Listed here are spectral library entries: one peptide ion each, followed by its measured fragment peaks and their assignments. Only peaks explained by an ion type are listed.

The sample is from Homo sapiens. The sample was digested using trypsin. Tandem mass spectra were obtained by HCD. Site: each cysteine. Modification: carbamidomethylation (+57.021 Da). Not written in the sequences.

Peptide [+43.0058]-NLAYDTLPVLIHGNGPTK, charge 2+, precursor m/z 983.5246
136.076   318 = Imm-Y
158.056   4941 = b1
197.128   524 = PV internal
243.146   1183 = a2
271.140   10000 = b2
309.130   370 = HGN internal
310.213   689 = LPV internal
325.150   719 = b3-NH3
342.177   8735 = b3
350.134   330 = AYD internal
362.135   439 = YDT-H2O internal
380.146   517 = YDT internal
423.296   381 = LPVL internal
451.185   343 = AYDT internal
505.244   1366 = b4
516.283   362 = y5
566.826   306 = y11^2+
573.298   2585 = y6
693.341   648 = y7-NH3
710.357   3657 = y7
721.312   404 = b6
823.442   1249 = y8
936.522   686 = y9
1115.626   1222 = y11-NH3
1132.649   6025 = y11
1245.718   404 = y12
1461.810   585 = y14
1462.811   694 = y14 isotope
Conf.: confident

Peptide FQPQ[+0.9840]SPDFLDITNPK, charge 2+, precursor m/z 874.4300
120.081   8256 = Imm-F
129.102   1119 = y1-H2O
199.108   1536 = PQ[+0.9840]-CO internal
226.118   1316 = QP internal
227.102   3623 = PQ[+0.9840] internal
244.165   3620 = y2
259.107   1331 = b2-NH3
276.134   5311 = b2
314.134   4718 = PQ[+0.9840]S internal
572.337   1086 = y5
687.369   1810 = y6
727.860   1890 = y13-H2O^2+
736.867   10000 = y13^2+
800.449   1068 = y7
1062.552   1183 = y9
1159.600   9816 = y10
1246.635   5174 = y11
1472.722   6023 = y13
Conf.: confident